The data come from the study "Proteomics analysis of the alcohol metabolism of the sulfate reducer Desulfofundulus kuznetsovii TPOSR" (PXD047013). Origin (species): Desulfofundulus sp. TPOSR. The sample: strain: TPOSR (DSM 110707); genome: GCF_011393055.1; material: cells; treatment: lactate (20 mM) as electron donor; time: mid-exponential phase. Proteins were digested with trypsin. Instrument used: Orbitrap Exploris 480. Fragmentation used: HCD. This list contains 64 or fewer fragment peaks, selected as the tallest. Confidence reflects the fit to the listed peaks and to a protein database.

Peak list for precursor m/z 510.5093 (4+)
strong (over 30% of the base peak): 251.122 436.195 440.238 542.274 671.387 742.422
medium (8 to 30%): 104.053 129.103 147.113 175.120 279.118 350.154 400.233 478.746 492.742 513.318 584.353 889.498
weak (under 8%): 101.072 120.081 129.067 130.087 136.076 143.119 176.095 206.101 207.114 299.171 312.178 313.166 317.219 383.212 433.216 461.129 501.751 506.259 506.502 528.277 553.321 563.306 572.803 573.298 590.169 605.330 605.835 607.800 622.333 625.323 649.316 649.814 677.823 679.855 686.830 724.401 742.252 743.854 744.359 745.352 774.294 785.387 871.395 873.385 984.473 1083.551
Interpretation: ARYPHMDIVMTGNIGAHR [firm]
Formula: C87H139N29O24S2
Monoisotopic mass: 2037.9989 Da
Error: +4.5 ppm
Intensity explained: 36%
From protein: CbiX protein (SAMN02745219_00948, A0A1M6DKB4)
Residues: 90-107
Residues whose order the peaks leave open: A1-H5, M6-D7, T11-G12
Assignments: 104.053 imm M, 136.076 imm Y, 175.120 y_1, 312.178 y_2, 313.166 b_5^2, 383.212 y_3, 436.195 b_7^2, 440.238 y_4, 478.746 y_9^2, 492.742 b_8^2, 506.259 p-17^4, 528.277 y_10^2, 542.274 b_9^2, 553.321 y_5, 607.800 b_10^2, 625.323 b_5, 649.316 b_11-18^2, 649.814 b_11-17^2, 677.823 b_12-18^2, 686.830 b_12^2, 743.854 b_13^2, 744.359 b_13^2+i, 871.395 b_7, 984.473 b_8, 1083.551 b_9